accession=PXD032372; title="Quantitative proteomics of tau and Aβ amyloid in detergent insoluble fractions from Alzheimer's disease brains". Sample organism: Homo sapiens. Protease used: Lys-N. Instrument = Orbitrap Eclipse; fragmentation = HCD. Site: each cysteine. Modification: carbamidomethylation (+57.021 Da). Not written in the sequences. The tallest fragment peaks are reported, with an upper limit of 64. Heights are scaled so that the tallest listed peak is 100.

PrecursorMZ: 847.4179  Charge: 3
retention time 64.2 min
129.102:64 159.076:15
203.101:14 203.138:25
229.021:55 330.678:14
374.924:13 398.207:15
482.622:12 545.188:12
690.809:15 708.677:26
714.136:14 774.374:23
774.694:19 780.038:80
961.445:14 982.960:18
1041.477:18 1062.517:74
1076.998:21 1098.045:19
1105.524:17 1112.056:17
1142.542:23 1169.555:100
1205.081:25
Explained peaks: 203.138 -> y2+ | 1142.542 -> y19++ | 1062.517 -> b17++ | 1112.056 -> b18++ | 1169.555 -> b19++ | 1205.081 -> b20++
Peptide call: KQESTEYRRQVQSLTCEVDAL (high)
Molecular formula: C105H174N32O39S; Calculated mass: 2539.2337 Da; Mass error: -0.7 ppm; Intensity explained: 35%; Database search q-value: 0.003; Source protein: Vimentin (VIM, P08670); Protein positions: 313-333; Stretches of unproven order: K1-Q2, E3-E17